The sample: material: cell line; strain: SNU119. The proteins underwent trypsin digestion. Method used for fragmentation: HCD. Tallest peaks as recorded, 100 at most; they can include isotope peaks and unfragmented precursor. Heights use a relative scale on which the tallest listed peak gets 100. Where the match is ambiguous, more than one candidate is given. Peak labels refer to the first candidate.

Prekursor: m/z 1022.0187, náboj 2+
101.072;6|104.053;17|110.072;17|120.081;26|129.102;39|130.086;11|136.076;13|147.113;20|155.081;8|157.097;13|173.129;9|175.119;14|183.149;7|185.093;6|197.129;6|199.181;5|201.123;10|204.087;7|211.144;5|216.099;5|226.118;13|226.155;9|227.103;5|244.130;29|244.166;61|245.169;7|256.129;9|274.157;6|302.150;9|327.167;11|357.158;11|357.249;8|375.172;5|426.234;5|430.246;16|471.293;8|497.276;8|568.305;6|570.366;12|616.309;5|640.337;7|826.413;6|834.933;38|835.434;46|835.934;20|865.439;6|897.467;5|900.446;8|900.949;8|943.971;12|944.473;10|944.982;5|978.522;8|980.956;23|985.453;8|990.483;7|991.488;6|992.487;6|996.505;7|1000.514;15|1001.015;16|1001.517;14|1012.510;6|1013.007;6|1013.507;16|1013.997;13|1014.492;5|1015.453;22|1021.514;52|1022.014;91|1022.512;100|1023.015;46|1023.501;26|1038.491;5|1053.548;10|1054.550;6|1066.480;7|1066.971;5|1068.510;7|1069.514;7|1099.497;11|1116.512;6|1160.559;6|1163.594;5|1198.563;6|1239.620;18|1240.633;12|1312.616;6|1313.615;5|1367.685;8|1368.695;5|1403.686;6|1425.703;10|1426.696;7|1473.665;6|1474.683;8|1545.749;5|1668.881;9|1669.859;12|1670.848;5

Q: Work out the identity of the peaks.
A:
- y1, 147.113
- y2, 244.166
- y3, 357.249
- y4, 471.293
- y5, 570.366
- y10, 1053.548
- y12, 1239.620
- y16, 1668.881
- y16++, 834.933
- y18++, 943.971
- b1, 157.097
- b2, 244.130
- b3, 375.172
- b9, 990.483
- b14, 1473.665
- b17++, 900.446
- y1-NH3, 130.086
- y2-H2O, 226.155
- y9-H2O, 978.522
- y16-NH3++, 826.413
- b2-H2O, 226.118
- b3-H2O, 357.158
- a1, 129.102
- p-NH3++, 1013.507
- p++, 1022.014
- internal PG, 155.081
- internal LP-CO, 183.149
- internal LP, 211.144
- internal PGF, 302.150
- internal PGFK, 430.246
- internal PGFKGE, 616.309
- imm M, 104.053
- imm F, 120.081
- y2 M+1, 245.169
- y16++ M+1, 835.434
- y16++ M+2, 835.934
- b17++ M+1, 900.949
- y18++ M+1, 944.473
- y18++ M+2, 944.982
- b9 M+1, 991.488
- b9 M+2, 992.487
- p++ M+1, 1022.512
- p++ M+2, 1023.015
- y10 M+1, 1054.550
- y12 M+1, 1240.633

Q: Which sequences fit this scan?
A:
- [+43.0058]-ISMPGFKGEGPDVDVNLPK (very high)